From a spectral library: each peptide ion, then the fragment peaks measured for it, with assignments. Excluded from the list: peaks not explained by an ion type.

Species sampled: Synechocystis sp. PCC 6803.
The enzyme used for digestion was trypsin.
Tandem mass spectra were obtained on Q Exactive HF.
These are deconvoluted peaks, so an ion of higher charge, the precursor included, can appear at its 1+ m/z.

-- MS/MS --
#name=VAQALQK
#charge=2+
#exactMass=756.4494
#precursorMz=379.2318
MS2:
'658.388' '100' = y6
'641.361' '9' = y6-NH3
'587.350' '56' = y5
'570.324' '47' = y5-NH3
'459.292' '44' = y4
'441.245' '6' = int QALQ
'388.255' '19' = y3
'384.223' '7' = int AQAL
'313.187' '14' = int QAL
'299.170' '5' = b3
'275.171' '27' = y2
'271.140' '14' = int AQA
'258.145' '23' = y2-NH3
'257.160' '15' = y2-H2O
'242.149' '9' = int LQ
'200.103' '18' = int AQ
'185.128' '6' = int AL
'171.113' '55' = b2
'147.113' '19' = y1
'143.118' '93' = a2
'130.086' '11' = y1-NH3
'129.102' '27' = y1-H2O
'101.071' '30' = immonium Q
Est. probability: 0.99